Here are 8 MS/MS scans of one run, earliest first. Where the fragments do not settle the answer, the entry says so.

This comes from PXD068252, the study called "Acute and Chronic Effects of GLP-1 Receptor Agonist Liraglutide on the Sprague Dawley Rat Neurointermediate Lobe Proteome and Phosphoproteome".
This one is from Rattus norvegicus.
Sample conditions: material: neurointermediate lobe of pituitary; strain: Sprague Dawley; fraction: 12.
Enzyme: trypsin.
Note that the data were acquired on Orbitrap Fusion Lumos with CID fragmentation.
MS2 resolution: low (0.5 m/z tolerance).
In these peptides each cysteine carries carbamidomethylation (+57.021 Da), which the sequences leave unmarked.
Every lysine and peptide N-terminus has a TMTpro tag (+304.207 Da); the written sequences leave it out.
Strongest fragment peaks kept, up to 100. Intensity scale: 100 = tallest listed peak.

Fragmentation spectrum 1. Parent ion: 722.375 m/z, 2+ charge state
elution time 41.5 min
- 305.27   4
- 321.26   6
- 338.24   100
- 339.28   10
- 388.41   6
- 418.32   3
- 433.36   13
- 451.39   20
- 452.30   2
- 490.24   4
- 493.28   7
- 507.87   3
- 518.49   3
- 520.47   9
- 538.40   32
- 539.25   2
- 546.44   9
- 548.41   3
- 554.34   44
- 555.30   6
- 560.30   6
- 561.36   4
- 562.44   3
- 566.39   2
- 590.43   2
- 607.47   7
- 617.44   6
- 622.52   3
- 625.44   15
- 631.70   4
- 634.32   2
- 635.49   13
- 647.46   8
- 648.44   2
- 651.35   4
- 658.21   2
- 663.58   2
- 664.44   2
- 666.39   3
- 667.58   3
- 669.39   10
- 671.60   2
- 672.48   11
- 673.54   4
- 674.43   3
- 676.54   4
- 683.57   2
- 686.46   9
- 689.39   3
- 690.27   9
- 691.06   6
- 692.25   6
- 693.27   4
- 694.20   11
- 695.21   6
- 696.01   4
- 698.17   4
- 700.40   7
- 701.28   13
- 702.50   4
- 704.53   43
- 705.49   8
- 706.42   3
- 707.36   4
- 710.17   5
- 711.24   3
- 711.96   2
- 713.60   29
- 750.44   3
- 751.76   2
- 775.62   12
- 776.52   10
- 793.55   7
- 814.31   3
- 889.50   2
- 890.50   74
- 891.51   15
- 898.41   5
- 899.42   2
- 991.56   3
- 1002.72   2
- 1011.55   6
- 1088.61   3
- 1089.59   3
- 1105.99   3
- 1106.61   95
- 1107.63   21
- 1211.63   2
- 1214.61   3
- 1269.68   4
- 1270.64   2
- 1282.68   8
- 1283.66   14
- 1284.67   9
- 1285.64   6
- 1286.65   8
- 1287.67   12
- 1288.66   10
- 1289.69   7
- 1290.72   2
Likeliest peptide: QITQN(+0.98)TDYR
Reliability: firm
Measured neutral mass: 1442.735 Da
Peak labels: y_2-NH3 = 321.26 | y_2 = 338.24 | b_1 = 433.36 | a_2 = 518.49 | b_2 = 546.44 | y_4 = 554.34 | y_4 isotope = 555.30 | b_3 = 647.46 | b_3 isotope = 648.44 | y_5-H2O = 651.35 | y_5 = 669.39 | parent-H2O 2+ = 713.60 | b_4 = 775.62 | b_5 = 890.50 | b_5 isotope = 891.51 | y_7 = 898.41 | y_7 isotope = 899.42 | b_6 = 991.56 | y_8 = 1011.55 | b_7-H2O = 1088.61 | b_7-NH3 = 1089.59 | b_7 = 1106.61 | b_7 isotope = 1107.63 | b_8 = 1269.68 | b_8 isotope = 1270.64

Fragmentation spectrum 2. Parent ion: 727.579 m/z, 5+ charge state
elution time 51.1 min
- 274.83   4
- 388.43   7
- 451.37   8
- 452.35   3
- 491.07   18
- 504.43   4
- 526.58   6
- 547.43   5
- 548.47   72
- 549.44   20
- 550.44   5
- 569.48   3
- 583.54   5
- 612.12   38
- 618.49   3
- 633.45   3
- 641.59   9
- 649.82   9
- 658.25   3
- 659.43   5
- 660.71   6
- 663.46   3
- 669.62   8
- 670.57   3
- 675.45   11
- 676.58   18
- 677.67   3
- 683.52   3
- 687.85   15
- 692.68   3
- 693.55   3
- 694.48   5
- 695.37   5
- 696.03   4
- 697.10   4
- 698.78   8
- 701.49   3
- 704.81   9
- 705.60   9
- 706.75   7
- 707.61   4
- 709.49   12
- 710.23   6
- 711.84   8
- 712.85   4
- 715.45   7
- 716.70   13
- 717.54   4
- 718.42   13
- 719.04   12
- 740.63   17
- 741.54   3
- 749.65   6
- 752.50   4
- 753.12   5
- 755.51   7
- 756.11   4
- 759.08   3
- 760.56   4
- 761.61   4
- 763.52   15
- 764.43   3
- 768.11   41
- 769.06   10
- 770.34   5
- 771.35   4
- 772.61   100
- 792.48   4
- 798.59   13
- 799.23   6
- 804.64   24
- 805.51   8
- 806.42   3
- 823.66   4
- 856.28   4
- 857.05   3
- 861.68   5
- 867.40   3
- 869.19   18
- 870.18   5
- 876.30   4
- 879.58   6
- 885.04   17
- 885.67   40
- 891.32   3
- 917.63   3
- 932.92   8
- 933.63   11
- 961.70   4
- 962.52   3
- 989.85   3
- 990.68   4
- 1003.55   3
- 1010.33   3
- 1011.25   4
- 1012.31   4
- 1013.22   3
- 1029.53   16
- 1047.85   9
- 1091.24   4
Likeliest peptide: ASPVPEDHAEAAGAEQGGDSTEGNAKPK isolated at M+1
Reliability: firm
Measured neutral mass: 3632.859 Da (M+1 peak)
Peak labels: y_1 = 451.37 | y_1 isotope = 452.35 | y_3 2+ = 491.07 | y_2 = 548.47 | y_2 isotope = 549.44 | y_6 2+ = 612.12 | b_4 = 659.43 | b_10 2+ = 669.62 | b_11 2+ = 704.81 | y_16 3+ = 719.04 | b_12 2+ = 740.63 | b_14 2+ = 804.64 | b_15 2+ = 869.19 | y_12 2+ = 885.04 | b_6 = 885.67 | b_26 3+ = 1029.53 | b_19 2+ = 1047.85

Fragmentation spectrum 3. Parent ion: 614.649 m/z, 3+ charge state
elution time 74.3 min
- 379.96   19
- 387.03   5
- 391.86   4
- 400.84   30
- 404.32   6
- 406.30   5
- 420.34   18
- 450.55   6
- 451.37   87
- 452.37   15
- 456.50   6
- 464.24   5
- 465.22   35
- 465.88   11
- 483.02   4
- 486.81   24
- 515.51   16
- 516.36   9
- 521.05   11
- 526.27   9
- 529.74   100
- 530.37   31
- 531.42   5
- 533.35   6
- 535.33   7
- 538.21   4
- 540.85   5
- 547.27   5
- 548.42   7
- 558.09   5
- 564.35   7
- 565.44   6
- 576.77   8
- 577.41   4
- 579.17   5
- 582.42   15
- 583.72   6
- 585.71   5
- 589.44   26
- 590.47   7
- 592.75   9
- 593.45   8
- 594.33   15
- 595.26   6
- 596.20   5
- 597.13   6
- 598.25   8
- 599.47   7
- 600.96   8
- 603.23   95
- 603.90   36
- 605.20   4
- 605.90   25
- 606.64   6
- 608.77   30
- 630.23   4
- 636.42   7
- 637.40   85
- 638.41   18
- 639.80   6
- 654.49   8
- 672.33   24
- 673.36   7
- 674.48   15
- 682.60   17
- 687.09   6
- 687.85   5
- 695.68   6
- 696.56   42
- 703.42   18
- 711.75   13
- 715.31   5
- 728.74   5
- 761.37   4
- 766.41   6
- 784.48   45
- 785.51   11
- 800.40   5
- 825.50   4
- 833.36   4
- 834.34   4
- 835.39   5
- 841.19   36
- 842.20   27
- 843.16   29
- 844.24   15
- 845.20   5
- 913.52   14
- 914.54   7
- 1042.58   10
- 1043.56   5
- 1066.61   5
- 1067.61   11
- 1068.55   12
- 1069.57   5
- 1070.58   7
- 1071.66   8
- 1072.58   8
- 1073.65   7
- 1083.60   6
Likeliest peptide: N(+0.98)DHQEEFWK
Reliability: firm
Measured neutral mass: 1840.925 Da
Peak labels: b_4 2+ = 400.84 | b_1 = 420.34 | y_1 = 451.37 | y_1 isotope = 452.37 | b_5 2+ = 465.22 | b_6 2+ = 529.74 | b_2 = 535.33 | b_7-H2O 2+ = 594.33 | b_7 2+ = 603.23 | parent-H2O 3+ = 608.77 | y_2 = 637.40 | y_2 isotope = 638.41 | b_3 = 672.33 | b_3 isotope = 673.36 | b_8 2+ = 696.56 | y_8 2+ = 711.75 | y_3 = 784.48 | y_3 isotope = 785.51 | b_4 = 800.40 | y_4 = 913.52 | y_4 isotope = 914.54 | y_5 = 1042.58 | y_5 isotope = 1043.56

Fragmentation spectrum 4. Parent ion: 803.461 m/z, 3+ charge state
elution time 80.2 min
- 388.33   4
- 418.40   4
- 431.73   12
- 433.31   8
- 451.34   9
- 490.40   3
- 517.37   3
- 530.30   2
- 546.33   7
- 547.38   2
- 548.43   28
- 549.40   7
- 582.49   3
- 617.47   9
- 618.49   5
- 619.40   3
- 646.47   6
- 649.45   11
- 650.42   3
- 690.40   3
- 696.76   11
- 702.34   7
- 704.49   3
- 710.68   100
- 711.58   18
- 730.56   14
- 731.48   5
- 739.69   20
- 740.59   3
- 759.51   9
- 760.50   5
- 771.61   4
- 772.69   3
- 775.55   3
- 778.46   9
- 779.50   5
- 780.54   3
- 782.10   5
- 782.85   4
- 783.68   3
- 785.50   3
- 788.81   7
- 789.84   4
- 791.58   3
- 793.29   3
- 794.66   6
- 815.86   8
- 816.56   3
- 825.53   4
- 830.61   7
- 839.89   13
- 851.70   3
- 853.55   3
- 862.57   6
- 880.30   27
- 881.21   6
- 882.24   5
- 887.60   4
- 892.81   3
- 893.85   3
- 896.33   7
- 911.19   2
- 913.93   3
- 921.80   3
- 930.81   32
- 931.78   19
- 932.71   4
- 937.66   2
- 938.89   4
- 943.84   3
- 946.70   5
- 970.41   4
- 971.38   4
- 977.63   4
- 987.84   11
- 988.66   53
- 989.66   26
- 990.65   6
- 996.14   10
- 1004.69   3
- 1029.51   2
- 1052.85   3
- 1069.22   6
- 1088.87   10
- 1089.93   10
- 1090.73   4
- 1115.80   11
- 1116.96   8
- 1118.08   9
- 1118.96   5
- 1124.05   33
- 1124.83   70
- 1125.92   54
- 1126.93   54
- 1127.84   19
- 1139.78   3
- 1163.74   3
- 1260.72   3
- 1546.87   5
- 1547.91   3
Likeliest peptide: LVQ(+0.98)LAGTQESVDSAKPR
Reliability: firm
Measured neutral mass: 2407.361 Da
Peak labels: b_1 = 418.40 | y_9 3+ or y_5 2+ = 431.73 | b_2 = 517.37 | b_3 = 646.47 | y_3 = 704.49 | y_10 2+ = 710.68 | b_4 = 759.51 | b_4 isotope = 760.50 | y_4 = 775.55 | y_13 2+ = 825.53 | b_5 = 830.61 | y_5 = 862.57 | b_6 = 887.60 | y_15 2+ = 946.70 | y_6 = 977.63 | b_7 = 988.66 | b_7 isotope = 989.66 | y_16 2+ = 996.14 | b_15 2+ = 1069.22 | b_16 2+ = 1118.08 | y_8 = 1163.74 | b_12 = 1546.87 | b_12 isotope = 1547.91

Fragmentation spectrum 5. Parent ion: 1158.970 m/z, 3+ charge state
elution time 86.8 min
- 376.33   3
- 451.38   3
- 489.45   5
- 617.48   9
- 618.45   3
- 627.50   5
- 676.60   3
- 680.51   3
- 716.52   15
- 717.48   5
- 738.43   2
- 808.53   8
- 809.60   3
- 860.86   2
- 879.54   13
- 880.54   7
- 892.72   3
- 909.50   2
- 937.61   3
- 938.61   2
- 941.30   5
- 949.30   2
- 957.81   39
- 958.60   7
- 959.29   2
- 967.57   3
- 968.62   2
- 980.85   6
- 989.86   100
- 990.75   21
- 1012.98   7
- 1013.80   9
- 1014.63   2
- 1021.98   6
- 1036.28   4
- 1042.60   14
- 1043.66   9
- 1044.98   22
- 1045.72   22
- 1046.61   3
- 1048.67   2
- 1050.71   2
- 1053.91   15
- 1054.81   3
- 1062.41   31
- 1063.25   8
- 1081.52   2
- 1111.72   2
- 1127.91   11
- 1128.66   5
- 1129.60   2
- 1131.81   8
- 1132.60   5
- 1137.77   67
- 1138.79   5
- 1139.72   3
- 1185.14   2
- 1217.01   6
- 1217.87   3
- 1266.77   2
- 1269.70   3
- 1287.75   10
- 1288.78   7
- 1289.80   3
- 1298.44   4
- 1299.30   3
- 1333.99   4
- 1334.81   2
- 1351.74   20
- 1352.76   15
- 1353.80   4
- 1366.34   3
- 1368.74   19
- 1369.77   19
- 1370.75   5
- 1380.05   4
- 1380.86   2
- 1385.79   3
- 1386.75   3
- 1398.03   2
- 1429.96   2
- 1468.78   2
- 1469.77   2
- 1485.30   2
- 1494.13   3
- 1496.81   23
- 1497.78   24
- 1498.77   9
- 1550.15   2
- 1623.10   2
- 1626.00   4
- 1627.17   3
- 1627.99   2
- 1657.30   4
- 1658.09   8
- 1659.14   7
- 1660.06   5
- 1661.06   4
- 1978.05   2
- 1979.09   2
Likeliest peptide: AIQVYYNPDQ(+0.98)PPKPGM(+15.99)IEGATQK
Reliability: speculative
Close rivals: AIQVYYNPDQ(+0.98)PPKP(+15.99)GMIEGATQK (speculative); AIQVYYNPDQPPKPGM(+15.99)IEGATQK isolated at M+1 (speculative); AIQVYYN(+0.98)PDQPPKPGM(+15.99)IEGATQK (speculative)
Measured neutral mass: 3473.888 Da
Peak labels (best match): y_1 = 451.38 | b_2 = 489.45 | b_3 = 617.48 | b_3 isotope = 618.45 | y_3 = 680.51 | b_4 = 716.52 | b_4 isotope = 717.48 | y_5 = 808.53 | y_5 isotope = 809.60 | b_5 = 879.54 | b_5 isotope = 880.54 | y_11 2+ = 892.72 | y_6 = 937.61 | y_6 isotope = 938.61 | y_12 2+ = 941.30 | y_13 2+ = 989.86 | b_6 = 1042.60 | b_6 isotope = 1043.66 | y_7 = 1050.71 | y_14 2+ or b_13-H2O 2+ = 1053.91 | b_13 2+ = 1062.41 | a_7 = 1128.66 | b_17 2+ = 1269.70 | y_10 = 1351.74 | y_10 isotope = 1352.76 | b_9 = 1368.74 | b_9 isotope = 1369.77 | y_20 2+ = 1429.96 | b_10 = 1497.78 | b_10 isotope = 1498.77 | y_13 = 1978.05 | y_13 isotope = 1979.09

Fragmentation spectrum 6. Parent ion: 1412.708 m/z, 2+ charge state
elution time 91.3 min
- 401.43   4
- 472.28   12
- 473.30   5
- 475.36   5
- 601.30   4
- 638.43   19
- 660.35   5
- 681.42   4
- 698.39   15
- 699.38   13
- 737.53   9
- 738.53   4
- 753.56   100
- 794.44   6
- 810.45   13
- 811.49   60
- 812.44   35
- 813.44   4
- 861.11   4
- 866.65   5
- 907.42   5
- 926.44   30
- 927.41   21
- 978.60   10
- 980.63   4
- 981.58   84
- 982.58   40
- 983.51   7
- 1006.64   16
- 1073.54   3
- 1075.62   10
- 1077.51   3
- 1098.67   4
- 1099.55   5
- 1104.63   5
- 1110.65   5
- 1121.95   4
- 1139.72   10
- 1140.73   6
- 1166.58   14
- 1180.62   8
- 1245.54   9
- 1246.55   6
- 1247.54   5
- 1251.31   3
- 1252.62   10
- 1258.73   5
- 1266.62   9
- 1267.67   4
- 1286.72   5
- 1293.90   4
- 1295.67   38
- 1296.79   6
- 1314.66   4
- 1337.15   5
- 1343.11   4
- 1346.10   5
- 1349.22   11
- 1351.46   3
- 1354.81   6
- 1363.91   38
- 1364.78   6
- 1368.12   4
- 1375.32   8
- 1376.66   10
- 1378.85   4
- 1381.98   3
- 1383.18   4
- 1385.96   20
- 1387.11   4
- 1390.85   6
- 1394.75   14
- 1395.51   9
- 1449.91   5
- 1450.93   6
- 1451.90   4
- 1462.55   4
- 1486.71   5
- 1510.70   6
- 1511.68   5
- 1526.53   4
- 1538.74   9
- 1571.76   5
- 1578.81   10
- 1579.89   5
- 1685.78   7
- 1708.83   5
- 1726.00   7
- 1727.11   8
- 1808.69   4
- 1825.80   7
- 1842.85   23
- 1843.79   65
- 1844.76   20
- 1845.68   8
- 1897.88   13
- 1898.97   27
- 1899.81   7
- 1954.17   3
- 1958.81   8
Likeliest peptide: KEDGTFYEFGDDIPEAPER isolated at M+1
Reliability: firm
Measured neutral mass: 2823.401 Da (M+1 peak)
Peak labels: y_4 = 472.28 | y_5 = 601.30 | y_6-NH3 = 681.42 | y_6 = 698.39 | b_1 = 737.53 | b_1 isotope = 738.53 | y_7-NH3 = 794.44 | y_7 = 811.49 | y_7 isotope = 812.44 | b_2 = 866.65 | y_8 = 926.44 | y_8 isotope = 927.41 | b_3 = 981.58 | b_3 isotope = 982.58 | y_10 = 1098.67 | b_5 = 1139.72 | b_5 isotope = 1140.73 | y_11 = 1245.54 | y_11 isotope = 1246.55 | a_6 = 1258.73 | b_6 = 1286.72 | b_7 = 1449.91 | b_8 = 1578.81 | b_8 isotope = 1579.89 | b_9-NH3 = 1708.83 | b_9 = 1726.00 | b_9 isotope = 1727.11 | y_16-NH3 = 1825.80 | y_16 = 1842.85 | b_11 = 1897.88

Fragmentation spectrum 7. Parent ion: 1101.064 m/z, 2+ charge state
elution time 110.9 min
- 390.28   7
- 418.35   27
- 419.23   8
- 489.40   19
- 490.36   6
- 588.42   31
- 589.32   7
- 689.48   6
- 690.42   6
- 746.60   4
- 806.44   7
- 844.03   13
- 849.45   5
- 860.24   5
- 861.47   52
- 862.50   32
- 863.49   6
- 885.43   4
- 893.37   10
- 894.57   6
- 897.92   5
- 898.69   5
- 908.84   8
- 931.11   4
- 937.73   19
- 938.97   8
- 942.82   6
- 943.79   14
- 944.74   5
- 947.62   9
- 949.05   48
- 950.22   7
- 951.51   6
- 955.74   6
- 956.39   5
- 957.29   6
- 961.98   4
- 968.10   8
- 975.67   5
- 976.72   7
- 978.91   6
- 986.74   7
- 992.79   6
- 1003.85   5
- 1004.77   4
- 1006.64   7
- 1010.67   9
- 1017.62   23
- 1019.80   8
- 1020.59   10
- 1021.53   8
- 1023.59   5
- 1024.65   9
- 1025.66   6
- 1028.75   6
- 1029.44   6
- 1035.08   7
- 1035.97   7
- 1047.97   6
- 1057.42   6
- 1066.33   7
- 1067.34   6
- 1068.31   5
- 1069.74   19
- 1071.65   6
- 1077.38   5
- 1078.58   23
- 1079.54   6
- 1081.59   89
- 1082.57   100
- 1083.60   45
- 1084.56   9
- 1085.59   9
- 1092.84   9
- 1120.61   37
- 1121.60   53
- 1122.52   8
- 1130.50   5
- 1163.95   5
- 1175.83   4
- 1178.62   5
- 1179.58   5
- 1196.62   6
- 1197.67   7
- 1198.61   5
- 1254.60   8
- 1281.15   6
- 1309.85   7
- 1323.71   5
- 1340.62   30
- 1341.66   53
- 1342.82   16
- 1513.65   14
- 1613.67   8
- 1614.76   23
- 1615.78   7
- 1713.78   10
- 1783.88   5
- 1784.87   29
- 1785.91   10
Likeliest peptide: IAVTGDSGN(+0.98)GMSSFVNALR
Reliability: firm
Measured neutral mass: 2200.113 Da
Peak labels: a_1 = 390.28 | b_1 = 418.35 | b_1 isotope = 419.23 | b_2 = 489.40 | b_2 isotope = 490.36 | b_3 = 588.42 | b_3 isotope = 589.32 | b_4 = 689.48 | b_5 = 746.60 | y_7 = 806.44 | b_6 = 861.47 | b_6 isotope = 862.50 | y_8 = 893.37 | y_8 isotope = 894.57 | y_9 = 1024.65 | y_9 isotope = 1025.66 | y_10 = 1081.59 | parent-NH3 2+ = 1092.84 | b_9 = 1120.61 | y_11-H2O = 1178.62 | y_11-NH3 = 1179.58 | y_11 = 1196.62 | y_13-NH3 = 1323.71 | y_13 = 1340.62 | y_16 = 1613.67 | y_18 = 1783.88

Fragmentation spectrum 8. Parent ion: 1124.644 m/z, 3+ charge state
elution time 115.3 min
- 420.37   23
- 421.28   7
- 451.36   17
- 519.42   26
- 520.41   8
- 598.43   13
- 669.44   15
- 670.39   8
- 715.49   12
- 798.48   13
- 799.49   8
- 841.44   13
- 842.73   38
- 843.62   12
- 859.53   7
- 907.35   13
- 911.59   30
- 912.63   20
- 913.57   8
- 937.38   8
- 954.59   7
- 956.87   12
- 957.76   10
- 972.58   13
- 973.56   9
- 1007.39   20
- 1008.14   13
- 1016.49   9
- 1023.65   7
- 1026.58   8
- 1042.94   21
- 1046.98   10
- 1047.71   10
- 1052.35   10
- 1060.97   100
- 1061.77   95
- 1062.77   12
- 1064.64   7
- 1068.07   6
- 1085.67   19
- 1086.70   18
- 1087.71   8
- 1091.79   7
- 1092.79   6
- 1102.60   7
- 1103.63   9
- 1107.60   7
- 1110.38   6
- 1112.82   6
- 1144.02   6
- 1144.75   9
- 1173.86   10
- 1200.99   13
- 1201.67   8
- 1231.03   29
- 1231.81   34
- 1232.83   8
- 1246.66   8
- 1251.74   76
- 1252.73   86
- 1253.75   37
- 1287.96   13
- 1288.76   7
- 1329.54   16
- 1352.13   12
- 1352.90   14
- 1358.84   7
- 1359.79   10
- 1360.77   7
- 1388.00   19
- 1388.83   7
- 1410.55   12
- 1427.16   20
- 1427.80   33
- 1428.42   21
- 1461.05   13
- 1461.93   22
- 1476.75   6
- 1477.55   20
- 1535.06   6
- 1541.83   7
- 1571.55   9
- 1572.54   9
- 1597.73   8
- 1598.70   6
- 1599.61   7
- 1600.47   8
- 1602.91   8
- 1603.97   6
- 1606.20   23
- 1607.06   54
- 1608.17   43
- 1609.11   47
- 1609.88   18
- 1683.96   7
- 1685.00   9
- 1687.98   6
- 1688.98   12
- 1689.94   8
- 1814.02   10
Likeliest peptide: DVPVGSIICITVEKPQ(+0.98)DIEAFK
Reliability: fair
Measured neutral mass: 3370.910 Da
Peak labels: b_1 = 420.37 | b_1 isotope = 421.28 | y_1 = 451.36 | b_2 = 519.42 | b_2 isotope = 520.41 | y_2 = 598.43 | y_3 = 669.44 | y_3 isotope = 670.39 | b_4 = 715.49 | y_4 = 798.48 | y_4 isotope = 799.49 | b_6-H2O = 841.44 | b_6 = 859.53 | y_5 = 911.59 | y_5 isotope = 912.63 | b_7-H2O = 954.59 | b_7 = 972.58 | b_7 isotope = 973.56 | y_6 = 1026.58 | b_14 2+ = 1060.97 | b_8 = 1085.67 | b_16 2+ = 1173.86 | y_15 2+ = 1200.99 | y_8 = 1252.73 | y_8 isotope = 1253.75 | b_18 2+ = 1287.96 | y_18 2+ = 1329.54 | b_10 = 1358.84 | b_20 2+ = 1388.00 | y_21 2+ = 1476.75 | y_9 = 1685.00 | b_13 = 1687.98 | y_10 = 1814.02